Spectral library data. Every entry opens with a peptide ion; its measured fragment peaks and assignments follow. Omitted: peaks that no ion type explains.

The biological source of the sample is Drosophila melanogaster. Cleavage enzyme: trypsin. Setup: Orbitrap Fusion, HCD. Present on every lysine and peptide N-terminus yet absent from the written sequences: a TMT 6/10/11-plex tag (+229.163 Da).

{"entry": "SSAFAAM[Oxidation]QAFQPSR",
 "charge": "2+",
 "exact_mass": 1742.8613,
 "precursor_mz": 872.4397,
 "ms2": [[120.081, 37, "immonium F"], [175.119, 98, "y1"], [230.170, 273, "whole tag"], [245.124, 41, "y2-NH3"], [289.207, 77, "a1"], [317.202, 138, "b1"], [342.176, 154, "y3-NH3"], [359.203, 127, "y3"], [376.239, 66, "a2"], [404.234, 131, "b2"], [447.276, 91, "a3"], [470.235, 30, "y4-NH3"], [475.271, 198, "b3"], [487.262, 36, "y4"], [594.344, 218, "a4"], [622.339, 240, "b4"], [634.330, 46, "y5"], [665.381, 33, "a5"], [693.376, 249, "b5"], [705.367, 66, "y6"], [736.418, 27, "a6"], [764.413, 232, "b6"], [816.397, 24, "y7-NH3"], [833.426, 89, "y7"], [840.438, 999, "precursor-CH4SO^2+"], [847.450, 86, "b7-CH4SO"], [916.463, 91, "y8-CH4SO"], [975.509, 78, "b8-CH4SO"], [987.500, 108, "y9-CH4SO"], [1046.545, 91, "b9-CH4SO"], [1058.536, 120, "y10-CH4SO"], [1193.614, 50, "b10-CH4SO"], [1205.604, 102, "y11-CH4SO"], [1276.642, 69, "y12-CH4SO"], [1321.671, 35, "b11-CH4SO"], [1363.673, 83, "y13-CH4SO"]]}
How sure: firm, 99%

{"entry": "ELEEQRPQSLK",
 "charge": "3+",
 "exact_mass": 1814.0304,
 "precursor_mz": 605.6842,
 "ms2": [[226.119, 140, "internal PQ"], [230.170, 999, "whole tag"], [331.218, 146, "a1"], [359.213, 382, "b1"], [376.275, 642, "y1"], [392.741, 70, "y5-NH3^2+"], [401.255, 141, "y5^2+"], [444.302, 61, "a2"], [470.792, 70, "y6-NH3^2+"], [472.296, 241, "b2"], [489.359, 220, "y2"], [507.774, 269, "b6^2+"], [543.335, 663, "y7^2+"], [573.343, 83, "a3"], [576.392, 400, "y3"], [600.013, 87, "precursor-NH3^3+"], [601.339, 533, "b3"], [607.856, 189, "y8^2+"], [672.378, 110, "y9^2+"], [687.422, 84, "y4-NH3"], [702.387, 140, "a4"], [704.450, 127, "y4"], [728.920, 388, "y10^2+"], [730.382, 607, "b4"], [801.503, 812, "y5"], [858.441, 153, "b5"], [997.515, 223, "b6-NH3"]]}
How sure: firm, 99%

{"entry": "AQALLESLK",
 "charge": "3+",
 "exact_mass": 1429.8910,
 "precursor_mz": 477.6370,
 "ms2": [[215.138, 35, "internal LE-CO"], [230.170, 164, "whole tag"], [243.134, 43, "internal LE"], [245.183, 14, "y2^2+"], [273.212, 24, "a1"], [301.207, 87, "b1"], [359.249, 15, "y1-NH3"], [376.275, 667, "y1"], [401.271, 36, "a2"], [429.265, 423, "b2"], [472.308, 191, "a3"], [489.359, 217, "y2"], [500.302, 999, "b3"], [558.381, 22, "y3-H2O"], [576.391, 408, "y3"], [585.392, 126, "a4"], [613.387, 774, "b4"], [687.423, 105, "y4-H2O"], [698.476, 23, "a5"], [705.434, 221, "y4"], [726.471, 171, "b5"], [800.507, 13, "y5-H2O"], [818.518, 62, "y5"], [855.513, 50, "b6"], [924.535, 39, "b7-H2O"], [942.545, 12, "b7"]]}
How sure: firm, 99%

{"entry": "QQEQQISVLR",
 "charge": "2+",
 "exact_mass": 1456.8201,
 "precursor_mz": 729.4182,
 "ms2": [[158.092, 110, "y1-NH3"], [175.119, 821, "y1"], [230.170, 999, "whole tag"], [240.098, 146, "internal QE-H2O"], [257.124, 95, "internal QQ"], [258.108, 94, "internal QE"], [271.176, 266, "y2-NH3"], [288.202, 136, "y2"], [330.233, 354, "a1"], [358.228, 544, "b1"], [368.156, 75, "internal QEQ-H2O"], [386.166, 112, "internal QEQ"], [387.271, 75, "y3"], [458.292, 91, "a2"], [474.303, 171, "y4"], [486.287, 380, "b2"], [514.225, 64, "internal QEQQ"], [587.334, 165, "a3"], [587.388, 110, "y5"], [615.329, 517, "b3"], [715.393, 86, "a4"], [715.445, 96, "y6"], [720.413, 123, "precursor-H2O^2+"], [720.905, 249, "precursor-NH3^2+"], [743.388, 522, "b4"], [843.452, 141, "a5"], [843.504, 341, "y7"], [854.420, 96, "b5-NH3"], [871.446, 760, "b5"], [956.534, 60, "a6"], [972.547, 214, "y8"], [984.530, 232, "b6"], [1053.551, 201, "b7-H2O"], [1071.561, 293, "b7"], [1083.579, 87, "y9-NH3"], [1100.604, 384, "y9"], [1152.618, 79, "b8-H2O"], [1170.630, 96, "b8"]]}
How sure: firm, 99%

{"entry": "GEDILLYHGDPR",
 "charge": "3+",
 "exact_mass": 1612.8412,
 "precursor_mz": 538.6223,
 "ms2": [[136.076, 122, "immonium Y"], [158.092, 25, "y1-NH3"], [175.119, 221, "y1"], [195.088, 35, "internal HG"], [230.170, 67, "whole tag"], [254.161, 34, "y2-H2O"], [255.145, 74, "y2-NH3"], [272.171, 999, "y2"], [273.134, 19, "internal YH-CO"], [301.129, 56, "internal YH"], [310.114, 174, "internal HGD"], [358.150, 13, "internal YHG"], [416.234, 26, "b2"], [444.220, 10, "y4"], [473.177, 58, "internal YHGD"], [531.261, 506, "b3"], [581.279, 39, "y5"], [616.350, 30, "a4"], [644.345, 400, "b4"], [671.845, 28, "b10^2+"], [729.434, 58, "a5"], [744.342, 41, "y6"], [757.429, 429, "b5"], [842.518, 38, "a6"], [857.426, 22, "y7"], [870.513, 240, "b6"], [1005.582, 23, "a7"], [1033.576, 68, "b7"]]}
How sure: firm, 99%

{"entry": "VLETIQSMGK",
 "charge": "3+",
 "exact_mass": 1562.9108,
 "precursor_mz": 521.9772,
 "ms2": [[188.103, 14, "internal QS-CO"], [198.087, 72, "internal QS-H2O"], [216.098, 27, "internal QS"], [230.170, 206, "whole tag"], [242.150, 21, "internal IQ"], [282.672, 16, "y3^2+"], [301.243, 64, "a1"], [329.238, 180, "b1"], [376.275, 142, "y1"], [381.212, 77, "y5-H2O^2+"], [414.327, 17, "a2"], [433.297, 973, "y2"], [442.322, 197, "b2"], [543.370, 62, "a3"], [564.337, 303, "y3"], [571.365, 581, "b3"], [633.359, 27, "y4-H2O"], [644.418, 124, "a4"], [651.369, 541, "y4"], [654.402, 419, "b4-H2O"], [672.412, 999, "b4"], [757.502, 74, "a5"], [761.418, 40, "y5-H2O"], [762.400, 130, "y5-NH3"], [767.486, 106, "b5-H2O"], [779.428, 116, "y5"], [785.497, 230, "b5"], [885.559, 19, "a6"], [913.555, 55, "b6"], [982.576, 54, "b7-H2O"], [1000.587, 20, "b7"]]}
How sure: firm, 99%